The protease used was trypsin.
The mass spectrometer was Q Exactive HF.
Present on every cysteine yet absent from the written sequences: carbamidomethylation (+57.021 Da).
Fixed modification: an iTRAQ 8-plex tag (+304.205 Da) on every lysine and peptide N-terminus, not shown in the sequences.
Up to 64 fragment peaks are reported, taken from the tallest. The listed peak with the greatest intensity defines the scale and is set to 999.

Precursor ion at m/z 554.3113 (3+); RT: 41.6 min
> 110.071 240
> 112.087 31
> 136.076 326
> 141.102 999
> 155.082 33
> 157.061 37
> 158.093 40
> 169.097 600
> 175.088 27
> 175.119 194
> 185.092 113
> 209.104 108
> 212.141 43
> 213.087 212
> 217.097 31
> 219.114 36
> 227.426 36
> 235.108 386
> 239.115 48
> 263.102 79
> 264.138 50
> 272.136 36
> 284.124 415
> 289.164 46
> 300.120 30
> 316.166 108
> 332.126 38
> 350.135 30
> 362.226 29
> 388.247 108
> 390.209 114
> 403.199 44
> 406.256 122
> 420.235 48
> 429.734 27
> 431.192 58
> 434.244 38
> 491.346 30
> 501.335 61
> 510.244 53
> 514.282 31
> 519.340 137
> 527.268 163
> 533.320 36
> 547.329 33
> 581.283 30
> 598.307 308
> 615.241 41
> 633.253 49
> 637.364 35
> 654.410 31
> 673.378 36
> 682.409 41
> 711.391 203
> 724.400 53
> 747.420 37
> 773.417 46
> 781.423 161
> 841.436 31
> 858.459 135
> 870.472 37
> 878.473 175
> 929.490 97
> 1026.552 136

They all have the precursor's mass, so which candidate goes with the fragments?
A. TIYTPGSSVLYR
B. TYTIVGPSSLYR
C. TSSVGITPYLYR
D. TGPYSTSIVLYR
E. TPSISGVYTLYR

Choose A, TIYTPGSSVLYR. The b and y ions that match come to 8 for A, 4 for B, 3 for C, 2 for D and 2 for E.

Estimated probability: 99%
Peak assignments:
112.087 imm(R-17)
136.076 imm(Y)
158.093 y(1)-17
175.119 y(1)
406.256 b(1)
434.244 y(3)-17
491.346 a(2)
501.335 b(2)-18
519.340 b(2)
637.364 y(5)
654.410 a(3)
682.409 b(3)
724.400 y(6)
781.423 y(7)
878.473 y(8)